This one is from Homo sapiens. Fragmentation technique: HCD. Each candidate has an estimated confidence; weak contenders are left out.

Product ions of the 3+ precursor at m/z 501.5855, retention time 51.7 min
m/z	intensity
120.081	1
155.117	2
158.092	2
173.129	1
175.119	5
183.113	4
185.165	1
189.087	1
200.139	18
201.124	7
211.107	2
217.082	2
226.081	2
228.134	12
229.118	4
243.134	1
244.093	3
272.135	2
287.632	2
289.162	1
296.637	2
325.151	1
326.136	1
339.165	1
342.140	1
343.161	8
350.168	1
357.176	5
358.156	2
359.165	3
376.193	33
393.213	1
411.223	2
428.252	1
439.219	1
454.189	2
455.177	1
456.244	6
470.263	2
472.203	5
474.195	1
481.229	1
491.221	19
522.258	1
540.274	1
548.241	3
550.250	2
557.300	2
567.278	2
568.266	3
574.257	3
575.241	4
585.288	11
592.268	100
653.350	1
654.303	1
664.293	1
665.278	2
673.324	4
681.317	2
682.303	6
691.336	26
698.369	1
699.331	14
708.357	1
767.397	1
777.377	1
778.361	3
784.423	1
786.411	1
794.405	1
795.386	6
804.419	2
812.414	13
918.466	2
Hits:
* NLDLENLVTDSNR - 99%
Mods: none
Formula: C61H103N19O25
Monoisotopic mass: 1501.7372 Da
Error: -1.7 ppm
Matched intensity: 90%
Backbone bonds with an ion: 11 of 12
Source protein: Coatomer subunit gamma-1 (COPG1, Q9Y678)
Residues: 326-338
Neutral mass: 1501.735 Da
Order not fixed by the main ion series: N1-L2
Fragment assignments:
m/z 175.119: y1
m/z 289.162: y2
m/z 376.193: y3
m/z 491.221: y4
m/z 592.268: y5
m/z 296.637: y5++
m/z 691.336: y6
m/z 804.419: y7
m/z 918.466: y8
m/z 228.134: b2
m/z 343.161: b3
m/z 456.244: b4
m/z 585.288: b5
m/z 699.331: b6
m/z 812.414: b7
m/z 158.092: y1-NH3
m/z 272.135: y2-NH3
m/z 359.165: y3-NH3
m/z 474.195: y4-NH3
m/z 574.257: y5-H2O
m/z 575.241: y5-NH3
m/z 287.632: y5-H2O++
m/z 673.324: y6-H2O
m/z 786.411: y7-H2O
m/z 211.107: b2-NH3
m/z 325.151: b3-H2O
m/z 326.136: b3-NH3
m/z 439.219: b4-NH3
m/z 567.278: b5-H2O
m/z 568.266: b5-NH3
m/z 681.317: b6-H2O
m/z 682.303: b6-NH3
m/z 794.405: b7-H2O
m/z 795.386: b7-NH3
m/z 200.139: a2
m/z 428.252: a4
m/z 784.423: a7
m/z 173.129: int. VT-CO
m/z 183.113: int. VT-H2O
m/z 189.087: int. TD-CO
m/z 201.124: int. VT
m/z 217.082: int. TD
m/z 226.081: int. EN-H2O
m/z 229.118: int. LD
m/z 243.134: int. LE
m/z 244.093: int. EN
m/z 339.165: int. LEN-H2O
m/z 357.176: int. LEN
m/z 470.263: int. LENL
m/z 472.203: int. DLEN